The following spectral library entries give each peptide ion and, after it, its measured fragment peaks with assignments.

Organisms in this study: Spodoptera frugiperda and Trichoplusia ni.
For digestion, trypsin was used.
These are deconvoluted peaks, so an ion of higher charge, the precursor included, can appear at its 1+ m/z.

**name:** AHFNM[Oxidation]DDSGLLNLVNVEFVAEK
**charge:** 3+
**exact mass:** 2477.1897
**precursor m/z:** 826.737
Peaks
120.081 | 33 Imm-F
123.158 | 5
129.102 | 5 y_1-H2O
130.087 | 6 y_1-NH3
131.139 | 5
133.086 | 40
135.005 | 5
136.076 | 30
147.113 | 7 y_1
171.113 | 6 int. GL
177.113 | 8
178.210 | 41
200.140 | 13 int. LN-CO
201.124 | 8
204.794 | 5
209.104 | 10 b_2
211.144 | 8
214.119 | 10 int. VN
217.431 | 6
228.134 | 10 int. LN
298.106 | 6
327.201 | 7 int. NLV
347.193 | 14 y_3
466.232 | 7
470.247 | 7
490.235 | 10
501.249 | 8
589.292 | 10
593.333 | 25 y_5
604.179 | 7
696.335 | 33
698.319 | 13
722.379 | 11 y_6
795.437 | 11
797.391 | 10
800.349 | 7
803.959 | 13
804.440 | 32
821.442 | 10 y_7
891.495 | 9
935.483 | 63 y_8
939.471 | 10
944.461 | 9
973.339 | 14 b_9-H2O
991.360 | 71 b_9
999.527 | 8
1000.493 | 8
1034.556 | 50 y_9
1040.450 | 11 b_10-CH4SO
1073.492 | 12
1076.442 | 13 a_10
1104.442 | 100 b_10
1148.587 | 10
1218.515 | 10
1261.670 | 35 y_11
1331.561 | 10 b_12
Est. probability: 99%

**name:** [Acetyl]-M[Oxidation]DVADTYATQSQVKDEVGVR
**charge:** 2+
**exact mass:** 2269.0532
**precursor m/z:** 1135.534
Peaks
146.441 | 12
190.053 | 21 b_1
205.095 | 15
305.082 | 51 b_2
331.210 | 30 y_3
343.331 | 15
376.154 | 20 a_3
404.150 | 65 b_3
430.279 | 19 y_4
475.188 | 26 b_4
559.319 | 53 y_5
636.135 | 16
754.494 | 17
802.449 | 19 y_7
971.389 | 17
1103.544 | 31 p-CH4SO 2+
1104.032 | 30
1116.596 | 58 y_10
1187.099 | 20
1244.647 | 19 y_11
1345.696 | 84 y_12
1416.750 | 100 y_13
1579.791 | 54 y_14
1795.885 | 19 y_16
1866.899 | 25 y_17
1992.236 | 21
Est. probability: 99%

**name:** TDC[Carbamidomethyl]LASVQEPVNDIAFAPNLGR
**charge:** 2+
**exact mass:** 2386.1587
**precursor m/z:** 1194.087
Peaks
137.190 | 3
144.579 | 3
157.304 | 4
175.120 | 5 y_1
178.190 | 4
178.208 | 10
377.112 | 8 b_3
533.242 | 5
556.324 | 22 y_5
590.137 | 5
627.365 | 10 y_6
750.717 | 5
774.425 | 5 y_7
845.474 | 16 y_8
958.541 | 5 y_9
1383.743 | 100 y_13
1512.770 | 22 y_14
1513.810 | 8
1623.811 | 9 y_15-NH3
1640.863 | 9 y_15
1641.853 | 20
1826.942 | 23 y_17
1989.899 | 6
Est. probability: 99%